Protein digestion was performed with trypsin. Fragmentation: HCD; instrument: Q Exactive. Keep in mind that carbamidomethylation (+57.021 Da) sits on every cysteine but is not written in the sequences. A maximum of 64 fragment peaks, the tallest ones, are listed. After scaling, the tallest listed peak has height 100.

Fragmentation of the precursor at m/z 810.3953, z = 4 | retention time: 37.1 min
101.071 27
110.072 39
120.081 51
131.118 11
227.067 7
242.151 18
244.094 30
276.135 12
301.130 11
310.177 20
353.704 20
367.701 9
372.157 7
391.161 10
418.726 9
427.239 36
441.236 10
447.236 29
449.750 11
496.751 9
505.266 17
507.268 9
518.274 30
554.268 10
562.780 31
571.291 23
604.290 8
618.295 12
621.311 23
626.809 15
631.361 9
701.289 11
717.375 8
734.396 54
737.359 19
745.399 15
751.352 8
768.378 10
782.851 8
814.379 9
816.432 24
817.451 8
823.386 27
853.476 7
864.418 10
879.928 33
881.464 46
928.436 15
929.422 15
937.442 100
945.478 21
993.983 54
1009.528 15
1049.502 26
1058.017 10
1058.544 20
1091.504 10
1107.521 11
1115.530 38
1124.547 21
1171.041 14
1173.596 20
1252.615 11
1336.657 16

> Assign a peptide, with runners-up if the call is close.
LQQHNLFQDQIDIGDHYDIEANIAHYK (very strong, 99%)

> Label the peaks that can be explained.
101.071	immonium Q
110.072	immonium H
120.081	immonium F
242.151	b2
244.094	internal QD
276.135	internal FQ
301.130	internal HY
310.177	y2
367.701	b6++
391.161	internal FQD
441.236	b7++
447.236	y3
496.751	b8-NH3++
505.266	b8++
507.268	b4
518.274	y4
554.268	b9-NH3++
562.780	b9++
604.290	b5-NH3
618.295	b10-NH3++
621.311	b5
626.809	b10++
631.361	y5
717.375	b6-NH3
734.396	b6
737.359	y12++
745.399	y6
814.379	y14-H2O++
816.432	y7
823.386	y14++
879.928	y15++
881.464	b7
937.442	y16++
945.478	y8
993.983	y17++
1009.528	b8
1049.502	y18-NH3++
1058.017	y18++
1107.521	b9-NH3
1115.530	y19++
1124.547	b9
1171.041	y20-NH3++
1173.596	y10
1252.615	b10
1336.657	y11

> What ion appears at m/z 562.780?
Ion: b9++. m/z: 562.780. Corresponds to the first 9 residues (LQQHNLFQD), charge 2+.

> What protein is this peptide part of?
Allergen Cr-PI (ANN_14360, A0ABQ8SW39), residues 23 to 49.

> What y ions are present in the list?
y2, y3, y4, y5, y6, y7, y8, y10, y11, y12, y14, y15, y16, y17, y18 and y19.